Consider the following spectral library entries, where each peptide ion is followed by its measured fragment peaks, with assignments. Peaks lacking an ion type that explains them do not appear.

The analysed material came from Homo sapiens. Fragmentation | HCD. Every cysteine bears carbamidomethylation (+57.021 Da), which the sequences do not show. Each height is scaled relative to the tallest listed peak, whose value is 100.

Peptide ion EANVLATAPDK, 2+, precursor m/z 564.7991
moz = 928.506 rel_int = 20 id = y9+
moz = 814.465 rel_int = 23 id = y8+
moz = 715.398 rel_int = 88 id = y7+
moz = 602.315 rel_int = 71 id = y6+
moz = 531.277 rel_int = 33 id = y5+
moz = 430.229 rel_int = 27 id = y4+
moz = 396.187 rel_int = 25 id = b4-H2O+
moz = 359.193 rel_int = 100 id = y3+
moz = 315.130 rel_int = 42 id = b3+
moz = 297.120 rel_int = 63 id = b3-H2O+
moz = 262.139 rel_int = 26 id = y2+
moz = 213.087 rel_int = 46 id = internal PD
moz = 201.088 rel_int = 19 id = b2+
moz = 185.092 rel_int = 44 id = internal PD-CO
moz = 183.076 rel_int = 26 id = b2-H2O+
moz = 173.092 rel_int = 24 id = a2+
moz = 147.113 rel_int = 63 id = y1+
moz = 130.086 rel_int = 34 id = y1-NH3+
moz = 129.102 rel_int = 75 id = y1-H2O+
moz = 102.055 rel_int = 36 id = a1+
moz = 87.056 rel_int = 25 id = immonium N
moz = 86.097 rel_int = 91 id = immonium L/I
moz = 84.082 rel_int = 43 id = immonium K-NH3
moz = 84.045 rel_int = 25 id = immonium E-H2O
Estimated probability: 0.99

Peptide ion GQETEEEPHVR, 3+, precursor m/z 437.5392
moz = 895.432 rel_int = 16 id = y7+
moz = 766.388 rel_int = 37 id = y6+
moz = 748.374 rel_int = 6 id = y6-H2O+
moz = 637.345 rel_int = 25 id = y5+
moz = 554.259 rel_int = 11 id = y9-H2O++
moz = 508.302 rel_int = 100 id = y4+
moz = 498.743 rel_int = 10 id = y8++
moz = 448.219 rel_int = 5 id = y7++
moz = 439.214 rel_int = 22 id = y7-H2O++
moz = 411.248 rel_int = 13 id = y3+
moz = 383.697 rel_int = 6 id = y6++
moz = 374.692 rel_int = 11 id = y6-H2O++
moz = 360.142 rel_int = 5 id = internal ETE
moz = 342.131 rel_int = 12 id = internal ETE-H2O
moz = 310.171 rel_int = 11 id = y5-H2O++
moz = 298.104 rel_int = 7 id = b3-NH3+
moz = 274.188 rel_int = 14 id = y2+
moz = 259.094 rel_int = 14 id = internal EE
moz = 254.654 rel_int = 30 id = y4++
moz = 241.083 rel_int = 17 id = internal EE-H2O
moz = 235.120 rel_int = 5 id = internal PH
moz = 231.098 rel_int = 22 id = internal ET
moz = 213.088 rel_int = 16 id = internal ET-H2O
moz = 203.104 rel_int = 18 id = internal ET-CO
moz = 186.088 rel_int = 34 id = b2+
moz = 175.120 rel_int = 16 id = y1+
moz = 169.062 rel_int = 32 id = b2-NH3+
Estimated probability: 0.99

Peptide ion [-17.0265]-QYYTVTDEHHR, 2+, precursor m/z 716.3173
moz = 994.468 rel_int = 23 id = y8+
moz = 893.421 rel_int = 35 id = y7+
moz = 794.353 rel_int = 100 id = y6+
moz = 776.341 rel_int = 7 id = y6-H2O+
moz = 707.311 rel_int = 11 id = precursor-H2O++
moz = 693.305 rel_int = 25 id = y5+
moz = 620.269 rel_int = 12 id = b5-H2O+
moz = 578.279 rel_int = 29 id = y4+
moz = 539.213 rel_int = 29 id = b4+
moz = 521.203 rel_int = 49 id = b4-H2O+
moz = 497.738 rel_int = 15 id = y8++
moz = 449.237 rel_int = 18 id = y3+
moz = 447.215 rel_int = 12 id = y7++
moz = 438.165 rel_int = 16 id = b3+
moz = 410.169 rel_int = 6 id = a3+
moz = 397.680 rel_int = 14 id = y6++
moz = 312.178 rel_int = 25 id = y2+
moz = 265.119 rel_int = 10 id = internal YT
moz = 247.107 rel_int = 17 id = a2+
moz = 237.123 rel_int = 10 id = internal YT-CO
moz = 201.123 rel_int = 11 id = internal TV
moz = 175.119 rel_int = 31 id = y1+
moz = 173.128 rel_int = 15 id = internal TV-CO
moz = 136.076 rel_int = 88 id = immonium Y
moz = 110.071 rel_int = 8 id = immonium H
Estimated probability: 0.99